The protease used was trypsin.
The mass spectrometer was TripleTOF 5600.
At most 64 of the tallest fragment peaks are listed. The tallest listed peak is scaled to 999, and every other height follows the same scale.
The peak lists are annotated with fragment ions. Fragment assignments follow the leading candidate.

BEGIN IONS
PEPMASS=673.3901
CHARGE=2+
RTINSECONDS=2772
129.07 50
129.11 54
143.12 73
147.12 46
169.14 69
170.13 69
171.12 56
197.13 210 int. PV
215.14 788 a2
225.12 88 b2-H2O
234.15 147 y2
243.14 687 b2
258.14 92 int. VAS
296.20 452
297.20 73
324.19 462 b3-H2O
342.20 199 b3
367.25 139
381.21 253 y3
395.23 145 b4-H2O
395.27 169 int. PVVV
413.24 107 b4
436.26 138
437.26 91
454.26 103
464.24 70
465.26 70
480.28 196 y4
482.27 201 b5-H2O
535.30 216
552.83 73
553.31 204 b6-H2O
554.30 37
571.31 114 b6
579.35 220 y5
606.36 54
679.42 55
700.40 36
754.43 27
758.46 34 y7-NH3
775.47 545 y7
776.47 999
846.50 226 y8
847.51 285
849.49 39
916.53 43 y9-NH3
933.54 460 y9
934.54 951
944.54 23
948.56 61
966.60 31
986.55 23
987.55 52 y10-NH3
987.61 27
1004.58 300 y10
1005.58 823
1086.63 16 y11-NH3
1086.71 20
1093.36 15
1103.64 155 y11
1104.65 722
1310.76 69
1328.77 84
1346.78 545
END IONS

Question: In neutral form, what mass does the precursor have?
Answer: 1344.766 Da, where the mass equals 2 times (m/z − 1.00728).

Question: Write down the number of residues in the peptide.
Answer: 13 residues.

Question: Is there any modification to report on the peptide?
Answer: Modifications to report: none.

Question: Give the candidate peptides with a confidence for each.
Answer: EIVASAPVVVFSK (confident)

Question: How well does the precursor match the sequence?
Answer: A theoretical m/z of 673.3899 puts the error at +0.3 ppm.

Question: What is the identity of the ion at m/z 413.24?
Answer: The annotation at m/z 413.24 is b4, which stands for the first 4 residues (EIVA), charge 1+.